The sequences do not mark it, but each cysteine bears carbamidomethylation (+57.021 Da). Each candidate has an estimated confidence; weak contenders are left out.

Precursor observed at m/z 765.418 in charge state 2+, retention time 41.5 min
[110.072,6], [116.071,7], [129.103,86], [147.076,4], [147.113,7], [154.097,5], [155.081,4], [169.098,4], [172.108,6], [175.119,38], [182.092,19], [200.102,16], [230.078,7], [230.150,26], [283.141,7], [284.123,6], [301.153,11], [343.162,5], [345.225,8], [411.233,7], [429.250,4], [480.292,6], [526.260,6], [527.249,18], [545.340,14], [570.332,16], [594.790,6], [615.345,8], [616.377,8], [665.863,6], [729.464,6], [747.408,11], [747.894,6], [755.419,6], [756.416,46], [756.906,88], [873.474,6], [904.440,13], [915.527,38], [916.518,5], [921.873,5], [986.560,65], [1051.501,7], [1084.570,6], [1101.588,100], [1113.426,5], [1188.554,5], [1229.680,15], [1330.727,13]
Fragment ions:
| m/z | ion |
|---|---|
| 175.119 | y1 +R |
| 545.340 | y5 |
| 616.377 | y6 +A |
| 729.464 | y7 +I |
| 915.527 | y9 +GE |
| 986.560 | y10 +A |
| 1101.588 | y11 +D |
| 1229.680 | y12 +K |
| 615.345 | y12(2+) |
| 1330.727 | y13 +T |
| 665.863 | y13(2+) |
| 200.102 | b2 +QA |
| 301.153 | b3 +T |
| 429.250 | b4 +K |
| 1084.570 | y11-NH3 |
| 182.092 | b2-H2O |
| 283.141 | b3-H2O |
| 284.123 | b3-NH3 |
| 411.233 | b4-H2O |
| 526.260 | b5-H2O |
| 527.249 | b5-NH3 |
| 172.108 | a2 |
| 756.416 | parent-H2O(2+) |
| 756.906 | parent-NH3(2+) |
| 230.150 | int(TK) |
Match: QATKDAGEIAGLTVR - 99%
Modified residues: none
Molecular formula: C64H112N20O23
Theoretical neutral mass: 1528.8209 Da
Backbone bonds with an ion: 9 of 14
From protein: Chaperone protein DnaK (dnaK, A0AAE6KSK2)
Organism: Myxococcus xanthus
Precursor neutral mass: 1528.821 Da
Residues whose order the peaks leave open: Q1-A2, G7-E8, G11-V14

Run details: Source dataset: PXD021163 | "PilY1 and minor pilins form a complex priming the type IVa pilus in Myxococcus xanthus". The sample material stems from Myxococcus xanthus DK 1622. Conditions of this sample: strain: DK1622 derivative. Enzyme: trypsin. Data were collected on Q Exactive.